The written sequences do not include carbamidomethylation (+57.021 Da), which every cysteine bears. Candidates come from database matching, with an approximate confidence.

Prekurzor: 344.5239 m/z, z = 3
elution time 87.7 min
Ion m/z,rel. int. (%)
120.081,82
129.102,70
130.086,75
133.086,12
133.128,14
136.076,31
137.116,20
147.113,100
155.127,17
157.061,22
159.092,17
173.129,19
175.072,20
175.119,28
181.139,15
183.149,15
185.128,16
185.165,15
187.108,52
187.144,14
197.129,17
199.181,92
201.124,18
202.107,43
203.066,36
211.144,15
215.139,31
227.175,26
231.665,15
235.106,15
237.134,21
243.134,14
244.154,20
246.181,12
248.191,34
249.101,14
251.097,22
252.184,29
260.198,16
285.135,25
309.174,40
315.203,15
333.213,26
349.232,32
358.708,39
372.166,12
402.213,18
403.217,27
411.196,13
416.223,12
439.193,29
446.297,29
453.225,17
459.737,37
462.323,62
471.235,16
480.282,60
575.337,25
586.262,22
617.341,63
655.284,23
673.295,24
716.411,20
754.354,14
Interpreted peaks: 147.113 [y1 +K] | 246.181 [y2 +V] | 333.213 [y3 +S] | 480.282 [y4 +F] | 617.341 [y5 +H] | 309.174 [y5(2+)] | 716.411 [y6 +V] | 358.708 [y6(2+)] | 416.223 [y7(2+) +D] | 459.737 [y8(2+) +S] | 201.124 [b2 +IS] | 129.102 [y1-H2O] | 130.086 [y1-NH3] | 315.203 [y3-H2O] | 173.129 [a2] | 372.166 [internal HFS] | 439.193 [internal SDVH] | 471.235 [internal VHFS] | 120.081 [imm. F]
Candidates:
  ISDVHFSVK (very high, 99%)
Modifications: none
Formula: C47H74N12O14
Error: +5.0 ppm

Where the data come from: Species of origin: Homo sapiens. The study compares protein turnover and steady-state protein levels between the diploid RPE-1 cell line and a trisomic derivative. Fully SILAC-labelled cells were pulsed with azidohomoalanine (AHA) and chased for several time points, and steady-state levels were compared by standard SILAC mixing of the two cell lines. Cleavage enzyme: trypsin. Peptide fragmentation: HCD.